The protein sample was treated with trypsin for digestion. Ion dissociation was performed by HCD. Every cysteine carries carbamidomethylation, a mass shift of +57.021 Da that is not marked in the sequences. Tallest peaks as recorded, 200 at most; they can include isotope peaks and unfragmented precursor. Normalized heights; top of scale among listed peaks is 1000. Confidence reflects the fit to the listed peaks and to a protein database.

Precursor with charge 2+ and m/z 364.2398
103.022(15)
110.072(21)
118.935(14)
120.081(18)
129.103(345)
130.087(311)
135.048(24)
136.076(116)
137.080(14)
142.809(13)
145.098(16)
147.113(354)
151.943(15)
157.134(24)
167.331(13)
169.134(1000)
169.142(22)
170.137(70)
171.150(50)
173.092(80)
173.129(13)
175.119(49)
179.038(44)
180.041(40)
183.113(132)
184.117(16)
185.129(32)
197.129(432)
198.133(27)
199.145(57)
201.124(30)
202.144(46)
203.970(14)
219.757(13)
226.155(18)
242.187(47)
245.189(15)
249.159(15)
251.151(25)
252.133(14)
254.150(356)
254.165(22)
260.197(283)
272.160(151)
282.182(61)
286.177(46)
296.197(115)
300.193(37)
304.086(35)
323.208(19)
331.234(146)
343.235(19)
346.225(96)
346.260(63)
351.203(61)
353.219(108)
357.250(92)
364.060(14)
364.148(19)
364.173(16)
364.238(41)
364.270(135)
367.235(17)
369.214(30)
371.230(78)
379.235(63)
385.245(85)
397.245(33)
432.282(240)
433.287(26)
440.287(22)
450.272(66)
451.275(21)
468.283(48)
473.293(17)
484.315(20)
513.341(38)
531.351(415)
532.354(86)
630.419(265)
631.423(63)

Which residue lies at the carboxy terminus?
That is lysine (K).

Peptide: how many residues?
Length: 7 residues.

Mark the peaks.
y1 at 147.11; y2 at 260.20; y3 at 331.23; y4 at 432.28; y5 at 531.35; y6 at 630.42; b2 at 197.13; b3 at 296.20; b4 at 397.25; b5 at 468.28; y1-H2O at 129.10; y1-NH3 at 130.09; y2-H2O at 242.19; y5-H2O at 513.34; b4-H2O at 379.24; b5-H2O at 450.27; a2 at 169.13; a5 at 440.29; p(2+) at 364.24; internal TA-CO at 145.10; internal AL-CO at 157.13; internal VV-CO at 171.15; internal TA at 173.09; internal VT-CO at 173.13; internal VT-H2O at 183.11; internal AL at 185.13; internal VV at 199.15; internal VT at 201.12; internal VTA-H2O at 254.15; internal VTA at 272.16; internal VVT-H2O at 282.18; internal TAL at 286.18; internal VVT at 300.19; internal VVTA at 371.23; internal VTAL at 385.25; a2 M+1 at 170.14; internal VT-H2O M+1 at 184.12; b2 M+1 at 198.13; y4 M+1 at 433.29; b5-H2O M+1 at 451.28; y5 M+1 at 532.35; y6 M+1 at 631.42

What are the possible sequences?
1. PVVTALK (prob. 0.99)